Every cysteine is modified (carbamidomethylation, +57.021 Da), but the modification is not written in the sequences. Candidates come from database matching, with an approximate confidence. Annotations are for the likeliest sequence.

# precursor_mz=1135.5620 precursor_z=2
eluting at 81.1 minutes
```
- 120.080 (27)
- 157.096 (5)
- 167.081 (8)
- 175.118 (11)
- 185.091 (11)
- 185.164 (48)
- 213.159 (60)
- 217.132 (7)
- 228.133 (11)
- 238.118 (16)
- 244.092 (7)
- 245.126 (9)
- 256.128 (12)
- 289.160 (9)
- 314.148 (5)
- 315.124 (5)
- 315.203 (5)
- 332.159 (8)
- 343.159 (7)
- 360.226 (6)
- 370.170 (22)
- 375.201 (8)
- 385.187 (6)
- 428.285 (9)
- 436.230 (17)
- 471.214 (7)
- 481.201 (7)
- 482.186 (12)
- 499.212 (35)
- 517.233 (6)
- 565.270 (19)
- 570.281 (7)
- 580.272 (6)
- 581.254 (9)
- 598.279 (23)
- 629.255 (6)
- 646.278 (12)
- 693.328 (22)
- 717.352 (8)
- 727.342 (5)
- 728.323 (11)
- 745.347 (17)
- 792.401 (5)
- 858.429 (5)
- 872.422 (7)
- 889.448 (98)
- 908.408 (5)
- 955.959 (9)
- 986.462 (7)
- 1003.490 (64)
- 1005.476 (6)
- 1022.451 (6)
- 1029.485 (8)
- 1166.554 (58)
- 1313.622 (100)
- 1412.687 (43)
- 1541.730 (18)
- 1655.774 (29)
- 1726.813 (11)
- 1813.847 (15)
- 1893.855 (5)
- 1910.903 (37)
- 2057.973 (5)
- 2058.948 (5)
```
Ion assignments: {"175.12": "y1", "289.16": "y2", "436.23": "y3", "565.27": "y4", "693.33": "y5", "792.40": "y6", "889.45": "y7", "1003.49": "y8", "1166.55": "y9", "1313.62": "y10", "1412.69": "y11", "1541.73": "y12", "1655.77": "y13", "1726.81": "y14", "1813.85": "y15", "1910.90": "y16", "955.96": "y16^2", "2057.97": "y17", "1029.49": "y17^2", "213.16": "b2", "360.23": "b3", "858.43": "b8", "872.42": "y7-NH3", "986.46": "y8-NH3", "1893.86": "y16-NH3", "185.16": "a2", "157.10": "internal PS-CO", "167.08": "internal PS-H2O", "185.09": "internal PS", "217.13": "internal FP-CO", "228.13": "internal VQ", "238.12": "internal PSA-H2O", "244.09": "internal NE", "245.13": "internal FP", "256.13": "internal PSA", "314.15": "internal FPS-H2O", "332.16": "internal FPS", "343.16": "internal NEV", "370.17": "internal PSAN", "499.21": "internal PSANE", "598.28": "internal PSANEV", "120.08": "imm(F)"}
Possible sequences:
#1 IVFPSANEVFYNPVQEFNR (confidence 99%)
Modified residues: none
Chemical formula: C106H152N26O30
Precursor error: -3.2 ppm
Backbone bonds with an ion: 17 of 18
Protein: tRNA (guanine(26)-N(2))-dimethyltransferase (Trmt1, Q3TX08)
Position in protein: 65-83
Species: Mus musculus
Neutral mass: 2269.109 Da

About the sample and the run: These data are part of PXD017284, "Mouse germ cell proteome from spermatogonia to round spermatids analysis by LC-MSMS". Sample origin: Mus musculus. Sample details: material: male germ cells; fraction: fraction 4. Cleavage enzyme: trypsin. The peptide ions were fragmented by HCD; the mass spectrometer was Q Exactive HF.